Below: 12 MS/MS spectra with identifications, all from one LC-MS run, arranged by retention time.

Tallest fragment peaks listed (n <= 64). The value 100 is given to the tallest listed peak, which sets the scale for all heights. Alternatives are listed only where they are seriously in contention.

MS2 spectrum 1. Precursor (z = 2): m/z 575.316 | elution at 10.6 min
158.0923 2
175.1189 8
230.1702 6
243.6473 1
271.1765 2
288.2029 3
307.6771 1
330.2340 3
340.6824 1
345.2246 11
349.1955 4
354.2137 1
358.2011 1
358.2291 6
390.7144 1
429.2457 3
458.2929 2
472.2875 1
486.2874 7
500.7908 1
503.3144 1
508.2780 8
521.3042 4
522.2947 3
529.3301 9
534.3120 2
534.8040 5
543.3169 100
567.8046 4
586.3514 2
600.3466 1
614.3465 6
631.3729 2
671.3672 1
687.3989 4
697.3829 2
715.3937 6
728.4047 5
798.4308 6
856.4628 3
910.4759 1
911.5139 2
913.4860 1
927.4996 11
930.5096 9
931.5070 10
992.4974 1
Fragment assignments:
- 175.1189: y1
- 288.2029: y2
- 358.2291: b1
- 486.2874: b2
- 614.3465: b3
- 715.3937: b4
- 158.0923: y1-NH3
- 271.1765: y2-NH3
- 472.2875: y4-CH4SO
- 600.3466: y5-CH4SO
- 728.4047: y6-CH4SO
- 697.3829: b4-H2O
- 798.4308: b5-CH4SO
- 911.5139: b6-CH4SO
- 330.2340: a1
- 458.2929: a2
- 586.3514: a3
- 687.3989: a4
- 543.3169: parent-CH4SO²⁺
- 230.1702: cleaved tag
Best candidate: [TMT6plex]-QQQTM[Oxidation]LR (0.99)
Matched intensity: 63% | Bonds covered: 6 of 6 | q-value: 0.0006 | Protein: Phosphofurin acidic cluster sorting protein 1 (Pacs1, O88588) | Neutral mass: 1148.617 Da

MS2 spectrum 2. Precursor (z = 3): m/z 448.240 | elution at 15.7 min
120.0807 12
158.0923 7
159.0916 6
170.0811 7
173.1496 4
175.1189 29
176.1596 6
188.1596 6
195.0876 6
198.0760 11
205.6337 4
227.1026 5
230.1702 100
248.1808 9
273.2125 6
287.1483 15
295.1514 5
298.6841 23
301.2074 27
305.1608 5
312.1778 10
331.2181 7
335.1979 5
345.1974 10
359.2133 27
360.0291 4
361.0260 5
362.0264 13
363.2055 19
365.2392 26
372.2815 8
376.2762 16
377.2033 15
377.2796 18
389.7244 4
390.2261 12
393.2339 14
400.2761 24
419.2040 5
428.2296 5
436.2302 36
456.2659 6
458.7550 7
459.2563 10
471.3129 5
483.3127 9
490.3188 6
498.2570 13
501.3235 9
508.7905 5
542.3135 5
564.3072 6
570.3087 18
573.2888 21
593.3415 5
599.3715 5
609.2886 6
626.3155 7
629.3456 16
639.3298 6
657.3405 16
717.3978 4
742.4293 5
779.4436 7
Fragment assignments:
- 175.1189: y1
- 436.2302: y4
- 573.2888: y5
- 287.1483: y5²⁺
- 359.2133: b1
- 456.2659: b2
- 570.3087: b3
- 657.3405: b4
- 158.0923: y1-NH3
- 305.1608: y2-NH3
- 419.2040: y4-NH3
- 639.3298: b4-H2O
- 331.2181: a1
- 542.3135: a3
- 629.3456: a4
- 120.0807: imm. F
- 230.1702: cleaved tag
Best candidate: [TMT6plex]-EPNSLHGGFR (0.99)
Matched intensity: 43% | Bonds covered: 7 of 9 | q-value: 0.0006 | Protein: Galactose mutarotase (Galm, Q66HG4) | Neutral mass: 1341.698 Da

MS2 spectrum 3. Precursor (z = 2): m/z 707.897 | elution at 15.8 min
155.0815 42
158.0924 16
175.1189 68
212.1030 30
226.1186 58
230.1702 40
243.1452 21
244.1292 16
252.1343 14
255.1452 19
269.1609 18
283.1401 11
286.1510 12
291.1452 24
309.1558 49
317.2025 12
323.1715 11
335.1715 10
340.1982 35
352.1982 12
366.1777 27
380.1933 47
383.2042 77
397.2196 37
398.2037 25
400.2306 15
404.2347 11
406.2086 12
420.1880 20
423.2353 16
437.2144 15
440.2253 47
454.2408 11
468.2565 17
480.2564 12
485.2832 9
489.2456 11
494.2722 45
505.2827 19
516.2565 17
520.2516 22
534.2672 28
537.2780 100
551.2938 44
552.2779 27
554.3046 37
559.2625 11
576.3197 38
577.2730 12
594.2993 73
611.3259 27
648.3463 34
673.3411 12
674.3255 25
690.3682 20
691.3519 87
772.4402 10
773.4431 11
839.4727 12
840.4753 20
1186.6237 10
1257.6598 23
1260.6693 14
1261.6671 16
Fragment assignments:
- 175.1189: y1
- 485.2832: y4
- 839.4727: y8
- 317.2025: b1
- 404.2347: b2
- 505.2827: b3
- 576.3197: b4
- 772.4402: b6
- 158.0924: y1-NH3
- 468.2565: y4-NH3
- 554.3046: y5-H2O
- 230.1702: cleaved tag
Best candidate: [TMT6plex]-SSTAPVASPNVR (0.90)
Matched intensity: 17% | Bonds covered: 7 of 11 | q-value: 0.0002 | Protein: Pyruvate carboxylase, mitochondrial (Pc, P52873) | Neutral mass: 1413.779 Da

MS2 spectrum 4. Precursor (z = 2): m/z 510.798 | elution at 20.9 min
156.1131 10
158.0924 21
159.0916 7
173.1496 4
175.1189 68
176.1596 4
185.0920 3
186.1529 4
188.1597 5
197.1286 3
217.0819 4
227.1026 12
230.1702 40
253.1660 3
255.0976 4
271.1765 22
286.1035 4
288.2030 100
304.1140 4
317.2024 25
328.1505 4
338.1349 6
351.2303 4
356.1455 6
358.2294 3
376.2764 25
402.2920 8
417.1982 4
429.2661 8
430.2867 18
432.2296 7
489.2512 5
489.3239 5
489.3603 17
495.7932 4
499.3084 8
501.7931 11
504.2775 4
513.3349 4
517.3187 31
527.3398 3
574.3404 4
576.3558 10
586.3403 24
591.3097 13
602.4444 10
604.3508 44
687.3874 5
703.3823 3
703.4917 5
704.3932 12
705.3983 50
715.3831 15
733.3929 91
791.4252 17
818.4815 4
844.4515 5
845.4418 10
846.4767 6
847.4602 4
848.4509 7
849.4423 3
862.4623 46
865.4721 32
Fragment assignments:
- 175.1189: y1
- 288.2030: y2
- 504.2775: y4
- 591.3097: y5
- 704.3932: y6
- 317.2024: b1
- 430.2867: b2
- 517.3187: b3
- 604.3508: b4
- 733.3929: b5
- 846.4767: b6
- 158.0924: y1-NH3
- 271.1765: y2-NH3
- 499.3084: b3-H2O
- 586.3403: b4-H2O
- 715.3831: b5-H2O
- 402.2920: a2
- 489.3239: a3
- 576.3558: a4
- 705.3983: a5
- 818.4815: a6
- 501.7931: parent-H2O²⁺
- 217.0819: internal SE
- 286.1035: internal SSE-H2O
- 304.1140: internal SSE
- 417.1982: internal LSSE
- 230.1702: cleaved tag
Best candidate: [TMT6plex]-SLSSELR (0.99)
Matched intensity: 68% | Bonds covered: 6 of 6 | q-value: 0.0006 | Protein: Trafficking protein particle complex subunit 8 (Trappc8, F1M9W9) | Neutral mass: 1019.581 Da

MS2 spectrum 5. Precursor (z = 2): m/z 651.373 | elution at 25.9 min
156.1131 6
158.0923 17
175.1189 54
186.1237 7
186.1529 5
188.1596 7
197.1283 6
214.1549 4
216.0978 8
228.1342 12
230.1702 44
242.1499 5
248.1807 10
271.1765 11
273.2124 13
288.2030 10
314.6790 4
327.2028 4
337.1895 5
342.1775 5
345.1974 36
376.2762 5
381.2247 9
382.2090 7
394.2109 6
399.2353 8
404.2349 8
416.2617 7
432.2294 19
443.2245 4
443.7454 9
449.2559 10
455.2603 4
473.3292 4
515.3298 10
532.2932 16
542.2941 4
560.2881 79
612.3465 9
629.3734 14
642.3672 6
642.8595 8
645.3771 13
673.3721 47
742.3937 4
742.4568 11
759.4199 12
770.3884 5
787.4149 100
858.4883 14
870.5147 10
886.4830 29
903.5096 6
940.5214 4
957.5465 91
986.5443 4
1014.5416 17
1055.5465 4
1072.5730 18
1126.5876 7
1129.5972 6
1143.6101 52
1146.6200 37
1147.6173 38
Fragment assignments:
- 175.1189: y1
- 288.2030: y2
- 416.2617: y3
- 515.3298: y4
- 629.3734: y5
- 742.4568: y6
- 870.5147: y7
- 957.5465: y8
- 345.1974: b1
- 432.2294: b2
- 560.2881: b3
- 673.3721: b4
- 787.4149: b5
- 886.4830: b6
- 1014.5416: b7
- 158.0923: y1-NH3
- 271.1765: y2-NH3
- 399.2353: y3-NH3
- 612.3465: y5-NH3
- 940.5214: y8-NH3
- 770.3884: b5-NH3
- 404.2349: a2
- 532.2932: a3
- 645.3771: a4
- 759.4199: a5
- 858.4883: a6
- 986.5443: a7
- 642.3672: parent-H2O²⁺
- 642.8595: parent-NH3²⁺
- 214.1549: internal QL-CO
- 216.0978: internal SQ
- 228.1342: internal LN
- 242.1499: internal QL
- 327.2028: internal LNV
- 342.1775: internal NVQ
- 443.2245: internal SQLN
- 455.2603: internal QLNV
- 230.1702: cleaved tag
Best candidate: [TMT6plex]-DSQLNVQLR (0.99)
Matched intensity: 72% | Bonds covered: 8 of 8 | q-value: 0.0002 | Neutral mass: 1300.731 Da

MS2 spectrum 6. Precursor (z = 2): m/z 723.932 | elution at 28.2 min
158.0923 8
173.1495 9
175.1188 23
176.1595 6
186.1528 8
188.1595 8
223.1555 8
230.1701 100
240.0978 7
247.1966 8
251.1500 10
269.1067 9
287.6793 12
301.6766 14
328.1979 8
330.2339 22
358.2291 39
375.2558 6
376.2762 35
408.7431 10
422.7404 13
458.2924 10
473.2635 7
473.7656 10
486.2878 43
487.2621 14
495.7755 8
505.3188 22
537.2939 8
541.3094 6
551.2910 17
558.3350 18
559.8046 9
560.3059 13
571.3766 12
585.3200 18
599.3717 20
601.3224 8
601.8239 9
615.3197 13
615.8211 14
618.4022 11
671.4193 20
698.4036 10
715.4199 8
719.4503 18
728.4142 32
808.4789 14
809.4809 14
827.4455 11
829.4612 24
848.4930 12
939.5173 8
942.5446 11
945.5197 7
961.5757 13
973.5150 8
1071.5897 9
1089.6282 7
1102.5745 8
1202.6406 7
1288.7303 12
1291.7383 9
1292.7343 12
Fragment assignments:
- 376.2762: y1
- 505.3188: y2
- 618.4022: y3
- 719.4503: y4
- 848.4930: y5
- 961.5757: y6
- 1089.6282: y7
- 358.2291: b1
- 486.2878: b2
- 599.3717: b3
- 728.4142: b4
- 829.4612: b5
- 942.5446: b6
- 1071.5897: b7
- 330.2339: a1
- 458.2924: a2
- 571.3766: a3
- 715.4199: parent-NH3²⁺
- 230.1701: cleaved tag
Best candidate: [TMT6plex]-QQLETLEK[TMT6plex] (0.99)
Matched intensity: 48% | Bonds covered: 7 of 7 | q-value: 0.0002 | Protein: Nuclear mitotic apparatus protein 1 (Numa1, F1LW91) | Neutral mass: 1445.849 Da

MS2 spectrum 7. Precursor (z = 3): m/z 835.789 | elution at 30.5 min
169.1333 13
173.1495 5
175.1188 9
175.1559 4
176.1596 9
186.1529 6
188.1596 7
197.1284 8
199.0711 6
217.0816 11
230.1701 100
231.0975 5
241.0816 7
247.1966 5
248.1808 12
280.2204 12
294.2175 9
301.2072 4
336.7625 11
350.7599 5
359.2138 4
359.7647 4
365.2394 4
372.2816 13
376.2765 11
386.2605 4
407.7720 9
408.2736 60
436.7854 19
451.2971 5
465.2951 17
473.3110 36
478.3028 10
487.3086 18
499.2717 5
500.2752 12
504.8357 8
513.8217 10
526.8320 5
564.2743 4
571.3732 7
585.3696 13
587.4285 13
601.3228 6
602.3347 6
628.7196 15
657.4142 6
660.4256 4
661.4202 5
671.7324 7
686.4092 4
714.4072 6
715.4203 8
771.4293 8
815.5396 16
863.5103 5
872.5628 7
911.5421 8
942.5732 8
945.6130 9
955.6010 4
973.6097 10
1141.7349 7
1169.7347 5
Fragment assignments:
- 587.4285: b1
- 294.2175: b1²⁺
- 350.7599: b2²⁺
- 815.5396: b3
- 408.2736: b3²⁺
- 872.5628: b4
- 436.7854: b4²⁺
- 973.6097: b5
- 487.3086: b5²⁺
- 1169.7347: b7
- 585.3696: b7²⁺
- 942.5732: b11²⁺
- 217.0816: y2-H2O
- 955.6010: b5-H2O
- 478.3028: b5-H2O²⁺
- 526.8320: b6-H2O²⁺
- 945.6130: a5
- 1141.7349: a7
- 602.3347: internal K[TMT6plex]ED
- 715.4203: internal IK[TMT6plex]ED
- 911.5421: internal PVIK[TMT6plex]ED
- 230.1701: cleaved tag
Best candidate: [TMT6plex]-K[TMT6plex]LDGTPVIK[TMT6plex]EDEEEES (0.90)
Matched intensity: 51% | Bonds covered: 7 of 15 | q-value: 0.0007 | Protein: Dynein axonemal light chain 1 (Dnal1, A0A096MJZ0) | Neutral mass: 2504.345 Da

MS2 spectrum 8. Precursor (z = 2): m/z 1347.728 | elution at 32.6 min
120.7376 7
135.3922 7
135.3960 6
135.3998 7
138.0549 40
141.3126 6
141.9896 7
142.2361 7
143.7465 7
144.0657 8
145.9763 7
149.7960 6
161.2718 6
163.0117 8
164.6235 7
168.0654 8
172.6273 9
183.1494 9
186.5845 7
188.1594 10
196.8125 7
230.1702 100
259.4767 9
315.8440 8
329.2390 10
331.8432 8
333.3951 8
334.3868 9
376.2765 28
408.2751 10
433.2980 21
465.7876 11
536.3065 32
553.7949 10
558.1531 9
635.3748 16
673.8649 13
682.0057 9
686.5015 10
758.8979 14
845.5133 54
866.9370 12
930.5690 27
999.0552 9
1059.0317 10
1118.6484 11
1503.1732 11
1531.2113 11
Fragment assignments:
- 376.2765: y1
- 536.3065: y2
- 635.3748: y3
- 845.5133: y5
- 329.2390: b1
- 686.5015: b2
- 930.5690: b4
- 758.8979: b10-H2O²⁺
- 866.9370: b12-H2O²⁺
- 230.1702: cleaved tag
Best candidate: [TMT6plex]-VK[TMT6plex]EDSEAESTESVPLVC[Carbamidomethyl]K[TMT6plex] (0.90)
Matched intensity: 45% | Bonds covered: 7 of 17 | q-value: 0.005 | Protein: Metabotropic glycine receptor (Gpr158, D4A6L0) | Neutral mass: 2693.441 Da

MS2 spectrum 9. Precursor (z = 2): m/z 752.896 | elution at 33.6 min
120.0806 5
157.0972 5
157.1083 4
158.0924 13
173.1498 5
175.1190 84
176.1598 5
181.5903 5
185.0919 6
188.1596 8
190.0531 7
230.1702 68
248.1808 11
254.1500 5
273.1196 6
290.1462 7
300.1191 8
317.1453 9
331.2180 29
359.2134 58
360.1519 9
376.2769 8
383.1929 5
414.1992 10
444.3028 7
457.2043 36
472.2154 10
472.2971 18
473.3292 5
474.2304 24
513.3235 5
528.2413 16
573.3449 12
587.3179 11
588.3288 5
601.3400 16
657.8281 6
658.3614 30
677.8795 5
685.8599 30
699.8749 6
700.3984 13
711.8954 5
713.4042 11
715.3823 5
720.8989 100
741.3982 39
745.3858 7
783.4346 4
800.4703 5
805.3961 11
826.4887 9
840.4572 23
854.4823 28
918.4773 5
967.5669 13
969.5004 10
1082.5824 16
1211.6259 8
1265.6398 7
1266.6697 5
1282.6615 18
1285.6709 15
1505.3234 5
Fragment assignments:
- 175.1190: y1
- 290.1462: y2
- 474.2304: y4
- 587.3179: y5
- 700.3984: y6
- 359.2134: b1
- 472.2971: b2
- 601.3400: b3
- 658.3614: b4
- 805.3961: b5
- 918.4773: b6
- 157.1083: y1-H2O
- 158.0924: y1-NH3
- 273.1196: y2-NH3
- 360.1519: y3-NH3
- 457.2043: y4-NH3
- 783.4346: y7-CH4SO
- 840.4572: y8-CH4SO
- 969.5004: y9-CH4SO
- 1082.5824: y10-CH4SO
- 741.3982: b5-CH4SO
- 854.4823: b6-CH4SO
- 967.5669: b7-CH4SO
- 331.2180: a1
- 444.3028: a2
- 573.3449: a3
- 720.8989: parent-CH4SO²⁺
- 300.1191: internal PSD
- 230.1702: cleaved tag
Best candidate: [TMT6plex]-ELEGM[Oxidation]LLPSDR (0.99)
Matched intensity: 71% | Bonds covered: 9 of 10 | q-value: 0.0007 | Neutral mass: 1503.777 Da

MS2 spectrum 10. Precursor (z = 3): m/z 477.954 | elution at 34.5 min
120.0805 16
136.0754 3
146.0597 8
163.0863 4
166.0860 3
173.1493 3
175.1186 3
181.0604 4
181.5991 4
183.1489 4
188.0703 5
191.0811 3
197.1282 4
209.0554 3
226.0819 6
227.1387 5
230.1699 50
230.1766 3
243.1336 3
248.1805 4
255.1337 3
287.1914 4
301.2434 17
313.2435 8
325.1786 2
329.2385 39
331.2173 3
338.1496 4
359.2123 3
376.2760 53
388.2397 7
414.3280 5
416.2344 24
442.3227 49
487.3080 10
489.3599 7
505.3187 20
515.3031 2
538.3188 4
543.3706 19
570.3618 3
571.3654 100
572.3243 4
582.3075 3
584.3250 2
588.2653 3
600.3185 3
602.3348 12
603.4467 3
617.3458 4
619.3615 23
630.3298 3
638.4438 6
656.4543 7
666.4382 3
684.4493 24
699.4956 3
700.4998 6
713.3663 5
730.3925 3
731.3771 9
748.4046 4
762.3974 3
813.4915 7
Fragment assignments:
- 376.2760: y1
- 505.3187: y2
- 619.3615: y3
- 748.4046: y4
- 329.2385: b1
- 442.3227: b2
- 571.3654: b3
- 684.4493: b4
- 813.4915: b5
- 487.3080: y2-H2O
- 602.3348: y3-NH3
- 730.3925: y4-H2O
- 731.3771: y4-NH3
- 666.4382: b4-H2O
- 301.2434: a1
- 414.3280: a2
- 543.3706: a3
- 656.4543: a4
- 243.1336: internal LE
- 230.1699: cleaved tag
Best candidate: [TMT6plex]-VLELENEK[TMT6plex] (0.99)
Matched intensity: 69% | Bonds covered: 7 of 7 | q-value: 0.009 | Protein: Golgin B1 (Golgb1, G3V6A8) | Neutral mass: 1430.840 Da

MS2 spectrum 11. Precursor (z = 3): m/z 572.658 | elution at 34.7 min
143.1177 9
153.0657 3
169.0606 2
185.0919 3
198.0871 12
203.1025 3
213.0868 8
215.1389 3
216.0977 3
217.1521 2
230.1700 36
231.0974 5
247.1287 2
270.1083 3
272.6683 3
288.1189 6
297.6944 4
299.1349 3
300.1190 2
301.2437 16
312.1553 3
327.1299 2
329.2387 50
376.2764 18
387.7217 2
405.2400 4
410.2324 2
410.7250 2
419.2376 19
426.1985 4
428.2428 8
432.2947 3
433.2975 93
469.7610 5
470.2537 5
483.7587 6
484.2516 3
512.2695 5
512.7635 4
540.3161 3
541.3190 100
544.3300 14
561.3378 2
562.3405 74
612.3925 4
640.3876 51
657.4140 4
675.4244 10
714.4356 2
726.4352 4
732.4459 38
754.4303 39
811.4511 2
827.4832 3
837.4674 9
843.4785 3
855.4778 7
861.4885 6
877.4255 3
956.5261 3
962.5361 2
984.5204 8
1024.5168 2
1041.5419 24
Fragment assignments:
- 376.2764: y1
- 433.2975: y2
- 217.1521: y2²⁺
- 562.3405: y3
- 675.4244: y4
- 732.4459: y5
- 861.4885: y6
- 962.5361: y7
- 329.2387: b1
- 541.3190: b3
- 640.3876: b4
- 754.4303: b5
- 855.4778: b6
- 984.5204: b7
- 1041.5419: b8
- 544.3300: y3-H2O
- 272.6683: y3-H2O²⁺
- 657.4140: y4-H2O
- 714.4356: y5-H2O
- 843.4785: y6-H2O
- 837.4674: b6-H2O
- 1024.5168: b8-NH3
- 301.2437: a1
- 612.3925: a4
- 726.4352: a5
- 827.4832: a6
- 956.5261: a7
- 185.0919: internal PD-CO
- 198.0871: internal NT-H2O
- 203.1025: internal TE-CO
- 213.0868: internal PD
- 216.0977: internal NT
- 231.0974: internal TE
- 270.1083: internal TEG-H2O
- 288.1189: internal TEG
- 312.1553: internal PDV
- 426.1985: internal PDVN
- 230.1700: cleaved tag
Best candidate: [TMT6plex]-VPDVNTEGLEGK[TMT6plex] (0.99)
Matched intensity: 86% | Bonds covered: 10 of 11 | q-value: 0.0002 | Protein: AHNAK nucleoprotein (Ahnak, A0ABK0LFP9) | Neutral mass: 1714.952 Da

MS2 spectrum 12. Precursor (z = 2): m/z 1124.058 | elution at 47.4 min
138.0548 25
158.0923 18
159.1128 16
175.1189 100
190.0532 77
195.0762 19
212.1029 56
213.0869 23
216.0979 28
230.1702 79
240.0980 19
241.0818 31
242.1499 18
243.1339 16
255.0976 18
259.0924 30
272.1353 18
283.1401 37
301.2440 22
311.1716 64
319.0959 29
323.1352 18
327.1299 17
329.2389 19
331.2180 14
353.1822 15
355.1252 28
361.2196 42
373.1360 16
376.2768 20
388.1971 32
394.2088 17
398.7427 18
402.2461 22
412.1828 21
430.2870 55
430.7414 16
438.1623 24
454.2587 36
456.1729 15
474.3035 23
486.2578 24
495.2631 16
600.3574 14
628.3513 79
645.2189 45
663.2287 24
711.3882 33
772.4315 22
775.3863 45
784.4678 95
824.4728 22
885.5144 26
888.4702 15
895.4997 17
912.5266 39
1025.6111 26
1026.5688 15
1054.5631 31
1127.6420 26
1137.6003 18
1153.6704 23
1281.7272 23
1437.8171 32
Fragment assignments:
- 175.1189: y1
- 361.2196: y3
- 474.3035: y4
- 784.4678: y7
- 912.5266: y8
- 1025.6111: y9
- 1153.6704: y10
- 1281.7272: y11
- 1437.8171: y13
- 190.0532: b1
- 319.0959: b2
- 663.2287: b5
- 158.0923: y1-NH3
- 895.4997: y8-NH3
- 255.0976: b2-CH4SO
- 645.2189: b5-H2O
- 311.1716: internal PNV
- 355.1252: internal EEN-H2O
- 373.1360: internal EEN
Best candidate: [Acetyl]-M[Oxidation]EENTFGVQQIQPNVISVR (0.99)
Matched intensity: 38% | Bonds covered: 12 of 18 | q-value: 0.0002 | Protein: Nitric oxide synthase 1 (Nos1, P29476) | Neutral mass: 2246.101 Da

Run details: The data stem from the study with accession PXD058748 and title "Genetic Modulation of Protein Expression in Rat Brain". The origin of the sample is Rattus norvegicus. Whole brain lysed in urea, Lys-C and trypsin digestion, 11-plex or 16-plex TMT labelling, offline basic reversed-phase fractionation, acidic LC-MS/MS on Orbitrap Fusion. Experimental condition: material: whole brain. The digesting enzyme was trypsin. Precursors were fragmented using HCD; instrument: Orbitrap Fusion.